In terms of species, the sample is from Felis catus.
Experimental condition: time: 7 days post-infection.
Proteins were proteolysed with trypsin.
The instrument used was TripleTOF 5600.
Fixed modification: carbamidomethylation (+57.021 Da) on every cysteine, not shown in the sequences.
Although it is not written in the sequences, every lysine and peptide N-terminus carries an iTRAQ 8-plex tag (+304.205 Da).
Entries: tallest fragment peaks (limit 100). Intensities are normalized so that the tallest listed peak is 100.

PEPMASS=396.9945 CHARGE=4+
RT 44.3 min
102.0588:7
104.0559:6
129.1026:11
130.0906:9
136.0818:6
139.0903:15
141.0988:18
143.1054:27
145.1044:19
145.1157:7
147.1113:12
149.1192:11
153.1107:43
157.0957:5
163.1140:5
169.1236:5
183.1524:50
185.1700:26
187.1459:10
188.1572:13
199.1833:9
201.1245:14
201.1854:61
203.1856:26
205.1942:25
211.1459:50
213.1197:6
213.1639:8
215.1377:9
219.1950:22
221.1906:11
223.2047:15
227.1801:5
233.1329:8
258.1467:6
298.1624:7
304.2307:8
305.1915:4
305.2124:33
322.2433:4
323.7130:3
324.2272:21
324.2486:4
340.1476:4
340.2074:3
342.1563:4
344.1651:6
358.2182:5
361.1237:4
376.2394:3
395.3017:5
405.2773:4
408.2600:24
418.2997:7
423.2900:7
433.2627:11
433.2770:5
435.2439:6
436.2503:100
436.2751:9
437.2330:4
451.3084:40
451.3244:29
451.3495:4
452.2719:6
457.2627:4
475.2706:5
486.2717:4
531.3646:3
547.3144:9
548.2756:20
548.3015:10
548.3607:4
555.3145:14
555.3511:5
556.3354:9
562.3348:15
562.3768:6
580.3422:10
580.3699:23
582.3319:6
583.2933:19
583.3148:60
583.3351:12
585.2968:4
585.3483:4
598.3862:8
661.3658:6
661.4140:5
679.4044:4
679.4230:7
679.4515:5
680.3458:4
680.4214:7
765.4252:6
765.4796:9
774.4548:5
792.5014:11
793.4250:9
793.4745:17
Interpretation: MFPLLVEK (almost certain, 99%)
Calculated mass: 1583.9570 Da; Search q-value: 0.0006; Protein: DExD/H-box helicase 60 (DDX60, A0ABI7WU05); Location: 1110-1117; Organism: Felis catus; Neutral mass: 1583.949 Da
Fragment assignments: b1 (436.2503), b2 (583.3148), whole tag (305.2124), y1 (451.3244), a1 (408.2600), y2 (580.3699), y2-18 (562.3348), a2 (555.3145), y4 (792.5014), y3 (679.4230), y3-18 (661.4140)